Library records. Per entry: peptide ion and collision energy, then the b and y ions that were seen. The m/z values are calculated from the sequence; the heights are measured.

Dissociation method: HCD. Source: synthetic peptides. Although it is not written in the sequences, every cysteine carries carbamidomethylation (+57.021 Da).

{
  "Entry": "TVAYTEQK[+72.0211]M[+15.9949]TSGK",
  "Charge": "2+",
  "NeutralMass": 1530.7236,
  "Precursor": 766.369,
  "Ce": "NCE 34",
  "ms2": {"147.1128": [6, "y(1)"],"201.1234": [100, "b(2)"],"204.1343": [13, "y(2)"],"272.1605": [60, "b(3)"],"291.1663": [15, "y(3)"],"392.2140": [21, "y(4)"],"434.2157": [2, "y(7)++"],"435.2238": [3, "b(4)"],"536.2715": [2, "b(5)"],"539.2494": [23, "y(5)"],"549.2608": [3, "y(9)++"],"630.7925": [4, "y(10)++"],"739.3655": [22, "y(6)"],"793.3727": [3, "b(7)"],"867.4241": [20, "y(7)"],"996.4666": [29, "y(8)"],"1097.5143": [50, "y(9)"],"1260.5776": [23, "y(10)"],"1331.6147": [39, "y(11)"]}
}

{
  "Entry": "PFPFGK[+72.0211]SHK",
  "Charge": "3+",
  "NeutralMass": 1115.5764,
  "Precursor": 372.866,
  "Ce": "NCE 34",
  "ms2": {"147.1128": [48, "y(1)"],"245.1284": [68, "b(2)"],"284.1717": [55, "y(2)"],"314.6743": [4, "y(5)++"],"342.1812": [5, "b(3)"],"371.2037": [44, "y(3)"],"388.2085": [7, "y(6)++"],"436.7349": [20, "y(7)++"],"571.3198": [10, "y(4)"],"628.3413": [93, "y(5)"],"775.4097": [100, "y(6)"],"872.4625": [6, "y(7)"]}
}

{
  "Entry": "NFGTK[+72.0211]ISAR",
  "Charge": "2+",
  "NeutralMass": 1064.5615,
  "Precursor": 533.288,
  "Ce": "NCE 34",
  "ms2": {"175.1190": [9, "y(1)"],"246.1561": [3, "y(2)"],"262.1186": [12, "b(2)"],"319.1401": [3, "b(3)"],"323.6978": [2, "y(5)++"],"333.1881": [18, "y(3)"],"374.2216": [2, "y(6)++"],"402.7323": [1, "y(7)++"],"420.1878": [1, "b(4)"],"446.2722": [23, "y(4)"],"476.2665": [1, "y(8)++"],"646.3882": [18, "y(5)"],"747.4359": [17, "y(6)"],"804.4574": [100, "y(7)"],"951.5258": [3, "y(8)"]}
}

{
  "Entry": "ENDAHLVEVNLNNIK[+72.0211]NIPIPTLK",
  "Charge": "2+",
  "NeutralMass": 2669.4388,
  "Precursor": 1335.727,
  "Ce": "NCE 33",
  "ms2": {"147.1128": [7, "y(1)"],"260.1969": [12, "y(2)"],"359.1198": [4, "b(3)"],"361.2445": [6, "y(3)"],"430.1569": [3, "b(4)"],"458.2973": [100, "y(4)"],"567.2158": [40, "b(5)"],"571.3813": [4, "y(5)"],"668.4341": [53, "y(6)"],"680.2998": [44, "b(6)"],"731.8497": [3, "b(13)++"],"779.3682": [25, "b(7)"],"781.5182": [8, "y(7)"],"888.4498": [2, "b(15)++"],"895.5612": [5, "y(8)"],"908.4108": [25, "b(8)"],"1007.4792": [15, "b(9)"],"1095.6772": [8, "y(9)"],"1121.5222": [9, "b(10)"],"1208.7612": [3, "y(10)"],"1234.6062": [5, "b(11)"],"1348.6492": [3, "b(12)"],"1436.8472": [5, "y(12)"],"1462.6921": [5, "b(13)"],"1575.7761": [6, "b(14)"],"1663.9741": [5, "y(14)"],"1892.0851": [2, "y(16)"]}
}

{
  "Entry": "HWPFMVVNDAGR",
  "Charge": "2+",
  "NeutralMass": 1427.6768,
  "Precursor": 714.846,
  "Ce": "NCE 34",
  "ms2": {"175.1190": [9, "y(1)"],"232.1404": [1, "y(2)"],"303.1775": [15, "y(3)"],"324.1455": [48, "b(2)"],"418.2045": [1, "y(4)"],"532.2474": [2, "y(5)"],"553.2766": [15, "y(10)++"],"631.3158": [4, "y(6)"],"646.3162": [1, "y(11)++"],"699.3072": [1, "b(5)"],"730.3842": [4, "y(7)"],"798.3755": [1, "b(6)"],"861.4247": [6, "y(8)"],"1008.4931": [7, "y(9)"],"1105.5459": [100, "y(10)"],"1126.5139": [1, "b(9)"],"1291.6252": [4, "y(11)"]}
}

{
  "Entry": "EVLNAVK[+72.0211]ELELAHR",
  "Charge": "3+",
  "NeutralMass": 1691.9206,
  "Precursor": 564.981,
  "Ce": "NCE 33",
  "ms2": {"175.1190": [43, "y(1)"],"192.1111": [2, "y(3)++"],"229.1183": [35, "b(2)"],"248.6532": [3, "y(4)++"],"312.1779": [26, "y(2)"],"313.1745": [3, "y(5)++"],"342.2024": [3, "b(3)"],"369.7165": [4, "y(6)++"],"383.2150": [38, "y(3)"],"434.2378": [2, "y(7)++"],"496.2990": [39, "y(4)"],"527.2824": [7, "b(5)"],"534.2958": [46, "y(8)++"],"534.8004": [25, "b(9)++"],"583.8300": [26, "y(9)++"],"619.3486": [18, "y(10)++"],"625.3416": [52, "y(5)"],"626.3508": [17, "b(6)"],"676.3701": [24, "y(11)++"],"732.9121": [9, "y(12)++"],"738.4257": [60, "y(6)"],"867.4683": [100, "y(7)"],"1067.5844": [96, "y(8)"],"1068.5935": [48, "b(9)"],"1166.6528": [20, "y(9)"],"1237.6899": [9, "y(10)"]}
}

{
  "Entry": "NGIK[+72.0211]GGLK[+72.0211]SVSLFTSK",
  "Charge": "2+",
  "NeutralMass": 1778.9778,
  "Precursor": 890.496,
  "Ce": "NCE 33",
  "ms2": {"147.1128": [70, "y(1)"],"172.0717": [20, "b(2)"],"234.1448": [85, "y(2)"],"285.1557": [27, "b(3)"],"335.1925": [100, "y(3)"],"482.2609": [83, "y(4)"],"500.2771": [78, "b(9)++"],"595.3450": [19, "y(5)"],"682.3770": [20, "y(6)"],"781.4454": [50, "y(7)"],"1098.6154": [27, "b(10)"],"1445.7998": [46, "b(13)"]}
}

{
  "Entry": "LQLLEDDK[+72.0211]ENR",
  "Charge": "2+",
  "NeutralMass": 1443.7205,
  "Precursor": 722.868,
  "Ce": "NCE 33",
  "ms2": {"175.1190": [23, "y(1)"],"242.1499": [97, "b(2)"],"289.1619": [11, "y(2)"],"355.2340": [33, "b(3)"],"418.2045": [5, "y(3)"],"468.3181": [2, "b(4)"],"597.3607": [1, "b(5)"],"602.2962": [1, "y(9)++"],"618.3206": [23, "y(4)"],"733.3475": [23, "y(5)"],"848.3745": [36, "y(6)"],"977.4171": [72, "y(7)"],"1090.5011": [74, "y(8)"],"1203.5852": [100, "y(9)"],"1331.6438": [2, "y(10)"]}
}

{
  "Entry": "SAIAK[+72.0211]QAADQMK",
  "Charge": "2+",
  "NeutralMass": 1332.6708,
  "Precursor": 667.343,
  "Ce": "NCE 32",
  "ms2": {"147.1128": [23, "y(1)"],"159.0764": [44, "b(2)"],"272.1605": [100, "b(3)"],"278.1533": [19, "y(2)"],"332.1602": [1, "y(6)++"],"336.1898": [1, "b(6)++"],"343.1976": [28, "b(4)"],"406.2119": [20, "y(3)"],"407.2269": [7, "b(8)++"],"496.2475": [19, "y(8)++"],"521.2388": [30, "y(4)"],"528.7697": [1, "b(10)++"],"531.7661": [6, "y(9)++"],"543.3137": [14, "b(5)"],"588.3081": [7, "y(10)++"],"592.2759": [41, "y(5)"],"663.3130": [59, "y(6)"],"671.3723": [2, "b(6)"],"742.4094": [2, "b(7)"],"791.3716": [62, "y(7)"],"813.4465": [1, "b(8)"],"928.4734": [1, "b(9)"],"991.4877": [61, "y(8)"],"1062.5248": [88, "y(9)"],"1175.6089": [10, "y(10)"],"1246.6460": [1, "y(11)"]}
}

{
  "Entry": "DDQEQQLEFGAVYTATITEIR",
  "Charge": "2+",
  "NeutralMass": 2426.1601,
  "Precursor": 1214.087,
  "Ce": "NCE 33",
  "ms2": {"175.1190": [56, "y(1)"],"231.0612": [19, "b(2)"],"288.2030": [62, "y(2)"],"359.1198": [48, "b(3)"],"417.2456": [11, "y(3)"],"488.1623": [44, "b(4)"],"518.2933": [35, "y(4)"],"616.2209": [20, "b(5)"],"631.3774": [21, "y(5)"],"732.4250": [27, "y(6)"],"744.2795": [21, "b(6)"],"803.4622": [30, "y(7)"],"857.3635": [15, "b(7)"],"904.5098": [49, "y(8)"],"986.4061": [8, "b(8)"],"1067.5731": [75, "y(9)"],"1166.6416": [45, "y(10)"],"1237.6787": [24, "y(11)"],"1294.7002": [100, "y(12)"],"1441.7686": [66, "y(13)"],"1570.8112": [44, "y(14)"],"1683.8953": [18, "y(15)"],"1811.9537": [6, "y(16)"],"1940.0123": [4, "y(17)"]}
}

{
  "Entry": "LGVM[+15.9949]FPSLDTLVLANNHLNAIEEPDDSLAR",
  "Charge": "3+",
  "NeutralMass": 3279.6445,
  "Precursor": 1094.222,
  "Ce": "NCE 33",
  "ms2": {"171.1128": [14, "b(2)"],"175.1190": [60, "y(1)"],"246.1561": [11, "y(2)"],"270.1812": [83, "b(3)"],"387.1931": [16, "y(7)++"],"417.2166": [81, "b(4)"],"446.2722": [100, "y(4)"],"561.2991": [46, "y(5)"],"564.2850": [16, "b(5)"],"748.3698": [10, "b(7)"],"773.3788": [91, "y(7)"],"790.3892": [14, "y(14)++"],"861.4539": [9, "b(8)"],"902.4214": [41, "y(8)"],"904.4321": [10, "y(16)++"],"996.4927": [19, "y(18)++"],"1031.4640": [61, "y(9)"],"1046.0269": [22, "y(19)++"],"1144.5481": [54, "y(10)"],"1153.0928": [13, "y(21)++"],"1210.6062": [18, "y(22)++"],"1215.5852": [39, "y(11)"],"1310.6643": [14, "y(24)++"],"1329.6281": [84, "y(12)"],"1359.1907": [60, "y(25)++"],"1360.6836": [73, "b(25)++"],"1432.7249": [14, "y(26)++"],"1442.7122": [46, "y(13)"],"1579.7711": [17, "y(14)"],"1807.8569": [22, "y(16)"],"1878.8940": [26, "y(17)"],"1991.9781": [18, "y(18)"]}
}

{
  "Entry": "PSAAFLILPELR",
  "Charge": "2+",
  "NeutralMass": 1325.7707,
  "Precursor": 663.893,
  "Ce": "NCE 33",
  "ms2": {"175.1190": [18, "y(1)"],"185.0921": [30, "b(2)"],"256.1292": [58, "b(3)"],"288.2030": [32, "y(2)"],"327.1663": [54, "b(4)"],"474.2347": [24, "b(5)"],"514.2984": [40, "y(4)"],"587.3188": [20, "b(6)"],"627.3824": [60, "y(5)"],"700.4028": [2, "b(7)"],"740.4665": [95, "y(6)"],"853.5505": [100, "y(7)"],"1000.6190": [92, "y(8)"],"1071.6561": [48, "y(9)"],"1142.6932": [42, "y(10)"],"1229.7252": [43, "y(11)"]}
}